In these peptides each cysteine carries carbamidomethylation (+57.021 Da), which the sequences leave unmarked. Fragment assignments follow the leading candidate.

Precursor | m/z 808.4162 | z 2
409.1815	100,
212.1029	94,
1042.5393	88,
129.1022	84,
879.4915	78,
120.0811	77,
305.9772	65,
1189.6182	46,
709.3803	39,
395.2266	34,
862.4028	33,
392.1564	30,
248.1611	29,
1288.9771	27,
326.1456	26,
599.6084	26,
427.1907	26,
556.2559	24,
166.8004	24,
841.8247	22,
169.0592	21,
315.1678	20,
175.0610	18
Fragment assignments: 120.0811 immonium F, 129.1022 y1-H2O, 212.1029 b2, 248.1611 y2, 326.1456 b3, 395.2266 y3, 409.1815 b4-H2O, 427.1907 b4, 556.2559 b5-H2O, 709.3803 y7, 879.4915 y9, 1042.5393 y10, 1189.6182 y11
Candidate: (+26.02)-ANNTFYGLSAGVFTK
Probability correct: 85%
Mods: an acetaldehyde adduct on the N-terminus | Theoretical neutral mass: 1614.8042 Da | Mass error: +8.4 ppm | Explained intensity: 72% | Bond coverage: 8 of 14

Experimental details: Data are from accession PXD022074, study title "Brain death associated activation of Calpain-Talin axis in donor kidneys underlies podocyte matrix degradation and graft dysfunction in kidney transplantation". Taxonomy: Homo sapiens. Sample details: run type: fraction series; material: kidney cortex biopsy, pooled; fraction: gel slice 13. Proteolytic enzyme: trypsin. Measurements were performed with Q Exactive HF as the instrument.